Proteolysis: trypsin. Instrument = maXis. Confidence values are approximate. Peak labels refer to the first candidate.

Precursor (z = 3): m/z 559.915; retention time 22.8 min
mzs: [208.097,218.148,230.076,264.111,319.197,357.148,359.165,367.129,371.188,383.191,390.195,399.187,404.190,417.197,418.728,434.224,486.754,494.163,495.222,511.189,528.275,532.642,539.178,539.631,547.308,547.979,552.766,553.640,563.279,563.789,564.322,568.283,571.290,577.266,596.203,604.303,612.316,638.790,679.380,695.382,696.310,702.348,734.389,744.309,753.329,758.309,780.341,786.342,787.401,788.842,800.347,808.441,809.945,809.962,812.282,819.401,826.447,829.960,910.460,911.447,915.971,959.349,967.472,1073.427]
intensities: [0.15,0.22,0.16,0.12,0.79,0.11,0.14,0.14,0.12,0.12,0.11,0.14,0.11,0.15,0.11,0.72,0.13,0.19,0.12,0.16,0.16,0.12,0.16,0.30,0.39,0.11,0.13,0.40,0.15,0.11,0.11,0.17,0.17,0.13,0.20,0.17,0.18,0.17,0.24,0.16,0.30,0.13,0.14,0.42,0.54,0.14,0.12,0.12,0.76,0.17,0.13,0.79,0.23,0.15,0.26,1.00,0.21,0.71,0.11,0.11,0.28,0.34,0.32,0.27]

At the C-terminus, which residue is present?
Lysine [K].

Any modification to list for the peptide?
Yes, the peptide is modified: deamidation on N13.

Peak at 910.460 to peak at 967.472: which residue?
Gap: 57.012 | Match: glycine (G) | Residue mass: 57.021

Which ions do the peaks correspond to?
y3+ at 319.197, y4+ at 434.224, y14++ at 753.329, y14-H2O++ at 744.309, y5+ at 547.308, y9+ at 967.472, y13++ at 696.310, y2+ at 218.148, y12++ at 638.790, y15++ at 788.842, y4-NH3+ at 417.197, y10++ at 552.766, y15-NH3++ at 780.341, y8+ at 910.460

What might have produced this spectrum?
TANDGDHGSEFLN[+0.9840]TAK, probability 98%

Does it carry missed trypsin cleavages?
It has none.

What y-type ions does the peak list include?
y2, y3, y4, y5, y8, y9, y10, y12, y13, y14 and y15.

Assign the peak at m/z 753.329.
The ion at m/z 753.329 is y14++, corresponding to the last 14 residues (NDGDHGSEFLNTAK), charge 2+.

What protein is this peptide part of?
Kinetochore-associated protein KNL-2 homolog (KNL2, F4KCE9), residues 207 to 222 (other genes whose proteins hold it: 4).